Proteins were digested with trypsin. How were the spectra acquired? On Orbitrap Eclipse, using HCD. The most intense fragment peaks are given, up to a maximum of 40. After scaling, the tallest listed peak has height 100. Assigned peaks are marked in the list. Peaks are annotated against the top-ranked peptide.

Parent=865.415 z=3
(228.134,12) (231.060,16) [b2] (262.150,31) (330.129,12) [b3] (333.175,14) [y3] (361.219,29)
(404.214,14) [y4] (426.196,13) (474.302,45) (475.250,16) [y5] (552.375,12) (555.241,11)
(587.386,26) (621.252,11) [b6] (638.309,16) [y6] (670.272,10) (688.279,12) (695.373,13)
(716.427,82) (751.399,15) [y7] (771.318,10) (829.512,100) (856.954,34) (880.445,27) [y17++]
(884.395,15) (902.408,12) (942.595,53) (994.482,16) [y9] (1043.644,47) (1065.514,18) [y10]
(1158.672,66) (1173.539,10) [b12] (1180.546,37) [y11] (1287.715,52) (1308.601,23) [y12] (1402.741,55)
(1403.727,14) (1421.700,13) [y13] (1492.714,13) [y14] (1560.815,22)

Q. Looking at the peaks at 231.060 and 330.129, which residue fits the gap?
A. The spacing of 99.069 matches valine (V), whose residue mass is 99.068.

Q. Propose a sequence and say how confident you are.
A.
1) DDVSGFVDPGLALQDAQDLYAAGEK, probability 99%
Apparently also in the isolation window: GLGTDEDTLIEILVSR, charge 2, m/z 865.96; its peaks: b3 228.134, y2 262.150, y3 361.219, y4 474.302, y5 587.386, b7 688.279, y6 716.427, y7 829.512, b9 902.408, y8 942.595, y9 1043.644, y10 1158.672, y11 1287.715, y12 1402.741, y14 1560.815